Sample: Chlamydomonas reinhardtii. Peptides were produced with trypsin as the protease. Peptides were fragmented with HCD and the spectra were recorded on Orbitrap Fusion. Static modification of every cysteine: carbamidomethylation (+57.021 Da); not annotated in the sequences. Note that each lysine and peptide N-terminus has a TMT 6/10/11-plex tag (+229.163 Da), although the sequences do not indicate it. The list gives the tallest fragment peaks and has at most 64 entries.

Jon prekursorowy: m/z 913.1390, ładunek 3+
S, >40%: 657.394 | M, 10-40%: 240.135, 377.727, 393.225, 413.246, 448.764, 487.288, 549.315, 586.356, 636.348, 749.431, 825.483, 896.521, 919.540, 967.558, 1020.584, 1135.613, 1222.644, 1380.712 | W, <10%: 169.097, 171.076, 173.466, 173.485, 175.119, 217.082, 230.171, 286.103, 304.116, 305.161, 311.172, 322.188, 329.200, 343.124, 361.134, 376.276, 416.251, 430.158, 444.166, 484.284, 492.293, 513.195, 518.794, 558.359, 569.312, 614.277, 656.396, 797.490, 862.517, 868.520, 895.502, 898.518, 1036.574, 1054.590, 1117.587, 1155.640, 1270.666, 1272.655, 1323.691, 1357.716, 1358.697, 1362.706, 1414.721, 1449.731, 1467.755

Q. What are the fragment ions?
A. 175.12 [y1 +R], 322.19 [y2 +F], 393.23 [y3 +A], 492.29 [y4 +V], 549.32 [y5 +G], 636.35 [y6 +S], 749.43 [y7 +L], 862.52 [y8 +L], 919.54 [y9 +G], 1020.58 [y10 +T], 1135.61 [y11 +D], 1222.64 [y12 +S], 1323.69 [y13 +T], 1380.71 [y14 +G], 1467.76 [y15 +S], 416.25 [b1 +W], 487.29 [b2 +A], 586.36 [b3 +V], 657.39 [b4 +A], 825.48 [b6 +PA], 896.52 [b7 +A], 967.56 [b8 +A], 1054.59 [b9 +S], 1155.64 [b10 +T], 1270.67 [b11 +D], 1414.72 [b13 +SG], 305.16 [y2-NH3], 1362.71 [y14-H2O], 1449.73 [y15-H2O], 1036.57 [b9-H2O], 558.36 [a3], 797.49 [a6], 868.52 [a7], 169.10 [internal-AP], 217.08 [internal-TD], 240.14 [internal-APA], 286.10 [internal-STD-H2O], 304.12 [internal-STD], 311.17 [internal-APAA], 361.13 [internal-TDSG], 230.17 [whole tag]

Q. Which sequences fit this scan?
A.
1. WAVAPAAASTDSGTSDTGLLSGVAFR (prob. 0.99)